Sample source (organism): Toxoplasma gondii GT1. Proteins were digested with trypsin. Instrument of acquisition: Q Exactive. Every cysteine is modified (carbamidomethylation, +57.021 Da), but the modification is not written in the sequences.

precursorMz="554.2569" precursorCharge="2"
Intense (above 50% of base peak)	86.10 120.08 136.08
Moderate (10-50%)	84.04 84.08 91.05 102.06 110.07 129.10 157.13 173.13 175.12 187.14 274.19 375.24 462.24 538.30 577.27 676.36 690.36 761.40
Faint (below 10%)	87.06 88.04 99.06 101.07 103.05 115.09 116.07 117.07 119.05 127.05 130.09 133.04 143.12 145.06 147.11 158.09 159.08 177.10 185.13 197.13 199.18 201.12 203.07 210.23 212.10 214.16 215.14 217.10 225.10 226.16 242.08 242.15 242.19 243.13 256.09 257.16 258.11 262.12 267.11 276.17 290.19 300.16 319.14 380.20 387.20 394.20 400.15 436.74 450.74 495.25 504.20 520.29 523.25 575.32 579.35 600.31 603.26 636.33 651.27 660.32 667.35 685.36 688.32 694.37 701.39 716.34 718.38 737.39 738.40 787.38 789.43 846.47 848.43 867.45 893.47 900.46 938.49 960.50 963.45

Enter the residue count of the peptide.
10 residues.

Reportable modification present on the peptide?
Nope.

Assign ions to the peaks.
175.12 [y1] | 276.17 [y2] | 462.24 [y3] | 577.27 [y4] | 690.36 [y5] | 761.40 [y6] | 848.43 [y7] | 963.45 [y8] | 145.06 [b2] | 158.09 [y1-NH3] | 127.05 [b2-H2O] | 242.08 [b3-H2O] | 400.15 [b5-H2O] | 117.07 [a2] | 300.16 [internal ALD] | 86.10 [L/I immonium] | 88.04 [D immonium]

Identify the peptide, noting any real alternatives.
{"GSDSALDWTR": 0.99}

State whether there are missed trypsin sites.
Missed sites: 0.

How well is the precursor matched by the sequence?
Theoretical m/z 554.2569; mass error 0.0 ppm.

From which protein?
Glucose-6-phosphate 1-dehydrogenase (TGGT1_278830, S7UZN8), residues 158 to 167.